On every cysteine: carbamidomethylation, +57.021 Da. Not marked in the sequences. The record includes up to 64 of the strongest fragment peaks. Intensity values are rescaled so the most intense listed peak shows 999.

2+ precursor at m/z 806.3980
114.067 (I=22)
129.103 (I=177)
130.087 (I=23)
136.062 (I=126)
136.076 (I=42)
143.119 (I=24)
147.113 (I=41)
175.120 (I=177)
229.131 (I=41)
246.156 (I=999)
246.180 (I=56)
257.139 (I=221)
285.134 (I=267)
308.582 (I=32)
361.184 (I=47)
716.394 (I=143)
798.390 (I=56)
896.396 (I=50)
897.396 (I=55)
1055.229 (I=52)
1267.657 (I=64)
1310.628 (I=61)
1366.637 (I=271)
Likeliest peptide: HFPNREDLLEDAR (confidence 90%)
Monoisotopic mass: 1610.7801 Da
Cleavages seen: 5 of 12
Measured neutral mass: 1610.781 Da
Peaks accounted for: 175.120 (y1), 229.131 (y2-NH3), 246.156 (y2), 257.139 (a2), 285.134 (b2), 361.184 (y3), 716.394 (y6), 896.396 (b7), 897.396 (b7 iso1), 1310.628 (y11-NH3), 1366.637 (b11)

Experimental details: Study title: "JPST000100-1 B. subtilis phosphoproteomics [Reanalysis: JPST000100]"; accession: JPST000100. This one is from Bacillus subtilis. Sample details: extract: phosphopeptide enrichment. Digested with trypsin. MS used: TripleTOF 5600.